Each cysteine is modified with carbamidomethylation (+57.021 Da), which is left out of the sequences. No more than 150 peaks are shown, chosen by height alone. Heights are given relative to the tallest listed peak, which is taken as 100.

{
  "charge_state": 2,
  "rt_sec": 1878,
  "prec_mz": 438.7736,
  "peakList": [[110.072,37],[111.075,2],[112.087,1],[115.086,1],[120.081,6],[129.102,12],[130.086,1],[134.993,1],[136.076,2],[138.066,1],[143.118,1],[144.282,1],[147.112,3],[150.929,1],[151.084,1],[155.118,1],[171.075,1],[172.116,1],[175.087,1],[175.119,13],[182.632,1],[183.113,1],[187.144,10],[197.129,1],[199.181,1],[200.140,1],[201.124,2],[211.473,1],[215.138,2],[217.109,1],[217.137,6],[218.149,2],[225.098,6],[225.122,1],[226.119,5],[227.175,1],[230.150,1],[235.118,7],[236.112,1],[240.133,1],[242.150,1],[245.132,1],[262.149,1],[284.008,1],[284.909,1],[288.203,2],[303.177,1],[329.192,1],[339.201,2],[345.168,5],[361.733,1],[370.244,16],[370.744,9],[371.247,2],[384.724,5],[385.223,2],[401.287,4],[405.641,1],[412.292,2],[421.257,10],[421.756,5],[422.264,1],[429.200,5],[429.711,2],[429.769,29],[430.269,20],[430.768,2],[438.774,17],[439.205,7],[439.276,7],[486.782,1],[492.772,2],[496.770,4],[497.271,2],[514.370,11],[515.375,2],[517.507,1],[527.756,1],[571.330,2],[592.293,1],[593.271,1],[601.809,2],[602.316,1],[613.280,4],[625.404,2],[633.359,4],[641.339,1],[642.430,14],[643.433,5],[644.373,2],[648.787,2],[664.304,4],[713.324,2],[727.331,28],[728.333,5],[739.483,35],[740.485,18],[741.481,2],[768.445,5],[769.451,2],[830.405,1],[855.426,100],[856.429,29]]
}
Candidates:
* HPQIIIR: 99%
Molecular formula: C40H69N13O9
Precursor mass error: -1.7 ppm
Share of listed intensity explained: 46%
Backbone bonds with an ion: 6 of 6
Protein: T-complex protein 1 subunit eta (CCT7, Q99832)
Position in protein: 117-123
Species: Homo sapiens
Order taken from the database: none
Peaks accounted for: y1 175.119; y2 288.203; y3 401.287; y4 514.370; y5 642.430; y6 739.483; y6^2+ 370.244; b2 235.118; y5-NH3 625.404; y6-NH3^2+ 361.733; b2-H2O 217.109; b3-H2O 345.168; b5-H2O 571.330; precursor-H2O^2+ 429.769; precursor^2+ 438.774; int. II-CO 199.181; int. PQ 226.119; int. II 227.175; int. QI 242.150; int. PQI 339.201; immonium H 110.072; immonium R-NH3 112.087; immonium H 13C 111.075; y6^2+ 13C 370.744; y6^2+ 13C2 371.247; precursor-H2O^2+ 13C 430.269; precursor-H2O^2+ 13C2 430.768; precursor^2+ 13C 439.276; y4 13C 515.375; y5 13C 643.433; y6 13C 740.485

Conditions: The sample analysed here came from Homo sapiens. Ions fragmented via HCD.